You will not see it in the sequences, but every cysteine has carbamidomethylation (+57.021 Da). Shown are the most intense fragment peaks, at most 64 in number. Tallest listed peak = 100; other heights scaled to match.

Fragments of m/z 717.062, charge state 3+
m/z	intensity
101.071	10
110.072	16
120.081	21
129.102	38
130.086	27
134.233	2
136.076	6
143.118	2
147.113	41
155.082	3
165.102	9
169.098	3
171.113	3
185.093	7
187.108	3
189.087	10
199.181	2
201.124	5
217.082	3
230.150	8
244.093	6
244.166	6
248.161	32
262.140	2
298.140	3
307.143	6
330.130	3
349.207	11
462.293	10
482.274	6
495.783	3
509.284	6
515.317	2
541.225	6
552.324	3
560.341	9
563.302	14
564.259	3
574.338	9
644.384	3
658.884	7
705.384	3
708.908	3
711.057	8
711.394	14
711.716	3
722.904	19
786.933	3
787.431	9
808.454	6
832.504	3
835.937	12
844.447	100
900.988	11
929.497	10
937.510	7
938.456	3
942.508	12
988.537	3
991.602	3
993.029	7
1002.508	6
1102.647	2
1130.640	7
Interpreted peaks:
y(1) +K 147.113
y(2) +T 248.161
y(3) +T 349.207
y(4) +L 462.293
y(9) 1002.508
b(10)++ 574.338
b(13)++ +PAE 722.904
b(14)++ +Q 786.933
b(15)++ +D 844.447
b(16)++ +L 900.988
y(1)-H2O 129.102
y(1)-NH3 130.086
y(2)-H2O 230.150
b(9)-NH3++ 509.284
b(10)-NH3 1130.640
b(15)-NH3++ 835.937
b(17)-H2O++ 942.508
b(18)-H2O++ 993.029
p-H2O+++ 711.057
int GL-CO 143.118
int PA 169.098
int GL 171.113
int QD 244.093
int PAE 298.140
int PAEQD 541.225
Imm-Q 101.071
Imm-H 110.072
p-H2O+++ isotope 711.394
Proposed peptides:
1. HGLRALRETLPAEQDLTTK	probable
Modifications: none; Matched intensity: 69%; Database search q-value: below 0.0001; Protein match: Proteasome subunit alpha type-1 (Psma1, Q9R1P4); Residues: 190-208; Taxon: Mus musculus; Measured neutral mass: 2148.164 Da

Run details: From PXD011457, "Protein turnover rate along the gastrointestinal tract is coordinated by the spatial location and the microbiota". Source species: Mus musculus. The proteins underwent trypsin digestion. How were the ions fragmented? By HCD.